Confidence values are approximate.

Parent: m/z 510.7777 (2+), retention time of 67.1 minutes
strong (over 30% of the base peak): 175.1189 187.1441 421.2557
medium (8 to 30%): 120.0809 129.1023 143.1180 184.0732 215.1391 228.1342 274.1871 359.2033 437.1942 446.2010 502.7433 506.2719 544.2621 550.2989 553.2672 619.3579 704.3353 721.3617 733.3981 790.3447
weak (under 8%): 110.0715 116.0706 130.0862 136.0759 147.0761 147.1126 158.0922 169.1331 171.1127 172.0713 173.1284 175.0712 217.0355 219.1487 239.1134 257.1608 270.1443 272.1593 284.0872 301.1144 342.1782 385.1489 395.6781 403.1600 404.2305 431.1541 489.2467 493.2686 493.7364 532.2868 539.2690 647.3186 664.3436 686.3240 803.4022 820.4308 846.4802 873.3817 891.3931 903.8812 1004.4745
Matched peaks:
y1: 175.1189
y3: 359.2033
y4: 506.2719
y5: 619.3579
y6: 733.3981
y7: 846.4802
b2: 175.0712
y1-17: 158.0922
y3-17: 342.1782
y4-17: 489.2467
b3-18: 270.1443
a2: 147.0761
imm. F: 120.0809
Potential peptides:
#1 SSLNLFPSR: firm
Modified residues: none
Molecular formula: C45H73N13O14
Calculated monoisotopic mass: 1019.5400 Da
Precursor error: +0.8 ppm
Share of listed intensity explained: 24%
Cleavages seen: 6 of 8
Protein: Uncharacterized protein (A0A0F7SIQ2)
Organism: Phaffia rhodozyma
Measured neutral mass: 1019.541 Da

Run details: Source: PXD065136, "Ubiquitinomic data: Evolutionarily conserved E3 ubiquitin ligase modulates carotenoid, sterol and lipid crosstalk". Taxonomy: Phaffia rhodozyma. The digestion used trypsin. Spectra from Q Exactive HF-X, fragmentation method HCD.